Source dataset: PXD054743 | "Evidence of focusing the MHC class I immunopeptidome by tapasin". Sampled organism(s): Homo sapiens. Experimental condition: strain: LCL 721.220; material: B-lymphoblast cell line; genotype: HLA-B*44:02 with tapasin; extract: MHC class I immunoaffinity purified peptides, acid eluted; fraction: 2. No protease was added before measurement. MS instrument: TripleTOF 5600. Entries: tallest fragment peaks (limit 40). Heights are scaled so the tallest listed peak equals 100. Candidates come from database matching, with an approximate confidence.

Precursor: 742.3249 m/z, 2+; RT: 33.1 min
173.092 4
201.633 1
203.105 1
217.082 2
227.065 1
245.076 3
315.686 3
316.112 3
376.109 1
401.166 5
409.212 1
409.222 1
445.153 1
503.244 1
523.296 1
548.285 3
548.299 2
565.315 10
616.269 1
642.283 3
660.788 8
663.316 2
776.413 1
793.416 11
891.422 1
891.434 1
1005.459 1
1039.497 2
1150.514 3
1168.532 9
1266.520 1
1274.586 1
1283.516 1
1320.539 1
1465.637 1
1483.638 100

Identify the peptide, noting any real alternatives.
AEDEMDLDRRAY
Est. probability: 0.99

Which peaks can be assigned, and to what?
409.222,y3
565.315,y4
793.416,y6
1039.497,y8
1168.532,y9
642.283,y10(2+)
316.112,b3
445.153,b4
616.269,b10(2+)
548.285,y4-17
663.316,y5-17
891.434,y7-17
1150.514,y9-18
1266.520,y10-17
173.092,a2
1483.638,parent

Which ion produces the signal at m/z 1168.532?
What appears at m/z 1168.532 is y9, namely the last 9 residues (EMDLDRRAY), charge 1+.

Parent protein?
Adenine DNA glycosylase (MUTYH, Q9UIF7), residues 114 to 125.

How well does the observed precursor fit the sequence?
With a calculated m/z of 742.3277, the error comes to -3.8 ppm.

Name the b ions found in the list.
b3, b4 and b10.